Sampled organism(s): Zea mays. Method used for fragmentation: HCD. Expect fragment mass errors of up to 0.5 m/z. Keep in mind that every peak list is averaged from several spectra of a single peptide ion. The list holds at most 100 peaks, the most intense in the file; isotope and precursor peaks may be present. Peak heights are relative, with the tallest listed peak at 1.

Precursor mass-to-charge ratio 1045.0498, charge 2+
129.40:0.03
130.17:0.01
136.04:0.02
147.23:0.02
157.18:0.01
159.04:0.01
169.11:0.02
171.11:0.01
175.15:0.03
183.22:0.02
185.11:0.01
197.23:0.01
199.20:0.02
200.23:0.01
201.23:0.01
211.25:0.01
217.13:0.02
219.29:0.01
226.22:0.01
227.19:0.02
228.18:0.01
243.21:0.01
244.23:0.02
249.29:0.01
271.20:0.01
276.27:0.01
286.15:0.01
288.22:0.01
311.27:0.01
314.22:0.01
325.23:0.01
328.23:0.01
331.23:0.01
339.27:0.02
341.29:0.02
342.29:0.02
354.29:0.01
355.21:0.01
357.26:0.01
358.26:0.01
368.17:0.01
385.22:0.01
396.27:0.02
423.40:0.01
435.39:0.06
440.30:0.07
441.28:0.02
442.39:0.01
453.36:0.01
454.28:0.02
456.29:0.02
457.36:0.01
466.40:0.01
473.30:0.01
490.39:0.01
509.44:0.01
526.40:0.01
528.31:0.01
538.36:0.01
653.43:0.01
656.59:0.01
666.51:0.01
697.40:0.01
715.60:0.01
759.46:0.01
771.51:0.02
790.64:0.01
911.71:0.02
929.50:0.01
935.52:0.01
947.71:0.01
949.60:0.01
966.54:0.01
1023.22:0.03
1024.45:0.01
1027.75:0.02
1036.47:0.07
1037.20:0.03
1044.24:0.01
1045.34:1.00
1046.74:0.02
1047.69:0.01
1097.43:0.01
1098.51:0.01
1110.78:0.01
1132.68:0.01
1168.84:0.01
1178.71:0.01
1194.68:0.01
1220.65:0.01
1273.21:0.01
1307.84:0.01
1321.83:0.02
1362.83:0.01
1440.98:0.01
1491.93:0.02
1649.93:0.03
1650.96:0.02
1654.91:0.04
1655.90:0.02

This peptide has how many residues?
Residues: 18.

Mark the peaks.
y1 +R at 175.15 | y2 +L at 288.22 | y3 +F at 435.39 | y10 at 1178.71 | y11 +E at 1307.84 | y14 +QTL at 1649.93 | b2 +RA at 228.18 | b3 +P at 325.23 | b4 +D at 440.30 | b15 at 1654.91 | y1-H2O at 157.18 | y2-NH3 at 271.20 | b2-NH3 at 211.25 | b11-H2O at 1194.68 | prec-H2O^2 at 1036.47 | b4 iso1 at 441.28 | y14 iso1 at 1650.96 | b15 iso1 at 1655.90

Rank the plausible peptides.
RAPDQTLELTSEVVDFLR 0.99

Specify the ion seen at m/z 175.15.
m/z 175.15 is labelled y1, which refers to the last residue (R), charge 1+.

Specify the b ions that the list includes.
b2, b3, b4 and b15.

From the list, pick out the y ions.
y1, y2, y3, y10, y11 and y14.